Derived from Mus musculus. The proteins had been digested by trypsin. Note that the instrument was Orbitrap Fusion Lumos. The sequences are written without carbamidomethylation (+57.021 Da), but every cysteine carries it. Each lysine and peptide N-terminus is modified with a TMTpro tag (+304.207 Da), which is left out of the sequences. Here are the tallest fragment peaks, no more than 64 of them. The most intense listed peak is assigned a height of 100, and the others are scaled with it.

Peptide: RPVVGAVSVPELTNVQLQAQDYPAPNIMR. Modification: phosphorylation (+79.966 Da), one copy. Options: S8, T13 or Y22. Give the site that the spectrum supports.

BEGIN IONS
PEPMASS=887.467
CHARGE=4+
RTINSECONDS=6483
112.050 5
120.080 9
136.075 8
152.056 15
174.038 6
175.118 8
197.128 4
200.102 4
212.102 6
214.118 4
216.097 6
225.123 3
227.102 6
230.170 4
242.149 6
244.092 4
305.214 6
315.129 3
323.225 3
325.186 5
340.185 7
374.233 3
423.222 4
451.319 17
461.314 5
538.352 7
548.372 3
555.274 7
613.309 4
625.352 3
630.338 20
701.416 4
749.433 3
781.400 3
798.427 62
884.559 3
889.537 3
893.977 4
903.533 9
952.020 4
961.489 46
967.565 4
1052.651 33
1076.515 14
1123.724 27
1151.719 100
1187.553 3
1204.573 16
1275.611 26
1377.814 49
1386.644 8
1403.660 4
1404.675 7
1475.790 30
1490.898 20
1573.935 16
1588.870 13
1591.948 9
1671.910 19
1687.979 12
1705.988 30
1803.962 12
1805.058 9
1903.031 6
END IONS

Fits S8, not T13: b9^2 at 625.352, b11 at 1475.790 and b12 at 1588.870. It is S8, and not Y22, that fits y8 at 961.489, y11 at 1275.611 and b11 at 1475.790. site: S8 | peptide: RPVVGAVS(+79.97)VPELTNVQLQAQDYPAPNIMR.

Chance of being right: 99%
Peak assignments: {"y1": 175.118, "y5": 630.338, "y7": 798.427, "y8": 961.489, "y9": 1076.515, "y10": 1204.573, "y11": 1275.611, "y12": 1403.660, "b1": 461.314, "b6": 884.559, "b9^2": 625.352, "b11": 1475.790, "b12": 1588.870, "b14": 1803.962, "b15": 1903.031, "b15^2": 952.020, "y5-NH3": 613.309, "y7-NH3": 781.400, "y10-NH3": 1187.553, "y12-NH3": 1386.644, "b8-H3PO4": 1052.651, "b9-H3PO4": 1151.719, "b11-H3PO4": 1377.814, "b12-H3PO4": 1490.898, "b13-H3PO4": 1591.948, "b13-H2O": 1671.910, "b14-H3PO4": 1705.988, "b14-NH3^2": 893.977, "b15-H3PO4": 1805.058, "PV internal": 197.128, "QA internal": 200.102, "PN internal": 212.102, "NV internal": 214.118, "TN internal": 216.097, "PE internal": 227.102, "QL internal": 242.149, "QD internal": 244.092, "AQD internal": 315.129, "PNI internal": 325.186, "PEL internal": 340.185, "PELTN internal": 555.274, "immonium Y": 136.075, "whole tag": 305.214}